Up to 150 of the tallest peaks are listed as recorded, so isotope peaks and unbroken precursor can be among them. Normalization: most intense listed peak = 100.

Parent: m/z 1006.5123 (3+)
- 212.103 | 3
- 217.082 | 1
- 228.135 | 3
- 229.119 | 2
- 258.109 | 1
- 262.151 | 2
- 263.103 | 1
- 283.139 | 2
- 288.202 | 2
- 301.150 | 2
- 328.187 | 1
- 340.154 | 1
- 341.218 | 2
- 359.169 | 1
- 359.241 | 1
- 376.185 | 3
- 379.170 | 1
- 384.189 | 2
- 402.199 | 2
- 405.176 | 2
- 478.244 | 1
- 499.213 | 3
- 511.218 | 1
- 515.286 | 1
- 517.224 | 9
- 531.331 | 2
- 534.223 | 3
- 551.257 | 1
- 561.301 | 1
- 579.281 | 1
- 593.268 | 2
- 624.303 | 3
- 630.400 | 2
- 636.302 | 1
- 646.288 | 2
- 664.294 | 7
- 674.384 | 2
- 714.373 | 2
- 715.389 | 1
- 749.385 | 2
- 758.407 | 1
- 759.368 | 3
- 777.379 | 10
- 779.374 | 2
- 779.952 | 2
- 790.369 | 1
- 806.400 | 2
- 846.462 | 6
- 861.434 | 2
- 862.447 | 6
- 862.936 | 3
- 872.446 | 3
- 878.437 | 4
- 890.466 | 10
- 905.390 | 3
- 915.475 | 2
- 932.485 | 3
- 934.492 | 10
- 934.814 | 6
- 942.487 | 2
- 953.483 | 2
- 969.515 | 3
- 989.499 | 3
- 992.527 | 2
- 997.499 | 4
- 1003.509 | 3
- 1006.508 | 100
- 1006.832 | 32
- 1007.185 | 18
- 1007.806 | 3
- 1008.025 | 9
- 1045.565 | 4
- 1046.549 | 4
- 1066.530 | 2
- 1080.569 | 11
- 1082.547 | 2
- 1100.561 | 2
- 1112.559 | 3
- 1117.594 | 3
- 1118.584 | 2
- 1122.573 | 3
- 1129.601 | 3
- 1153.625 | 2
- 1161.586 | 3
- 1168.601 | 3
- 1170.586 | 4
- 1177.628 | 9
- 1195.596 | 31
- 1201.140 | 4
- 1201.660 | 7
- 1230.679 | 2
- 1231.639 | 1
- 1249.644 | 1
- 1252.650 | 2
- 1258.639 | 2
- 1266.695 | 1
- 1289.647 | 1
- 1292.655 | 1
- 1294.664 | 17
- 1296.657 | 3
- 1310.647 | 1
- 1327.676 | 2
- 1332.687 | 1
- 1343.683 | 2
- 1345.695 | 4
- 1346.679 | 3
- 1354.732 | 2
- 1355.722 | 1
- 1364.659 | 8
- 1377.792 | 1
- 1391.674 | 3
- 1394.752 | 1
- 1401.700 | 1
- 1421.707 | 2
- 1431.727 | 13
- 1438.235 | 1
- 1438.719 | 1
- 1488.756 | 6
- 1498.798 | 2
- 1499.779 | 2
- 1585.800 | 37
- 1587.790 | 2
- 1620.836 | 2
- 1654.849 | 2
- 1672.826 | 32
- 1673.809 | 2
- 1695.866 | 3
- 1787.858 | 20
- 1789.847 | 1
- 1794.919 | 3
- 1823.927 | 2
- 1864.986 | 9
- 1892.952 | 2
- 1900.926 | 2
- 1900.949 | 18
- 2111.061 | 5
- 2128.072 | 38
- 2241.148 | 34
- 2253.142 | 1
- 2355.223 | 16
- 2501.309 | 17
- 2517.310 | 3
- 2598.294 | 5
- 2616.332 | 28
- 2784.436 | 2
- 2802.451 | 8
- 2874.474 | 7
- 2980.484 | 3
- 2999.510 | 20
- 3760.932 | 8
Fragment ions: 1006.508 precursor 3+, 2128.072 y20, 1585.800 y15, 2241.148 y21, 1672.826 y16, 1195.596 y11, 2616.332 y24, 1787.858 y17, 1900.949 y18, 1294.664 y12, 2501.309 y23, 1431.727 y13, 1080.569 y10, 777.379 b7, 890.466 b8, 934.492 y26 3+, 517.224 b5, 1177.628 y22 2+, 664.294 b6, 1488.756 y14, 862.447 b16 2+, 846.462 y8, 2598.294 y24-H2O, 2111.061 y20-NH3, 1345.695 b12, 759.368 b7-H2O, 499.213 b5-H2O, 376.185 int. DFL, 1117.594 b10, 872.446 b8-H2O, 1168.601 y22-H2O 2+, 1112.559 y21-NH3 2+, 228.135 int. IN, 646.288 b6-H2O, 630.400 y6, 1100.561 b10-NH3, 402.199 b4, 1230.679 b11, 531.331 y5, 341.218 int. LIN, 1327.676 b12-H2O, 288.202 y2, 915.475 y9-H2O, 301.150 int. DGK, 1654.849 y16-H2O, 749.385 a7, 384.189 b4-H2O, 2784.436 y26-NH3, 229.119 int. ID, 217.082 b2, 636.302 a6, 359.241 y3, 263.103 int. DF, 379.170 int. SPGH
Plausible peptides: {"TDGKDFLINLIDSPGHVDFSSEVTAALR": 0.99}
Mods: none; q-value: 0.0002; Protein match: Elongation factor 2 (SMACR_00852, A0A8S9A7J5)

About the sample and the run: Sampled organism(s): Sordaria macrospora. Sample details: material: mycelium; medium: biomalt maize medium (BMM), liquid; time: 3 days growth; extract: anti-TagRFP-T pulldown, in-gel tryptic digest. The digesting enzyme was trypsin. Tandem mass spectra were obtained on Q Exactive HF. The peak lists were processed by MaxQuant, which moves fragments of known charge to their 1+ m/z.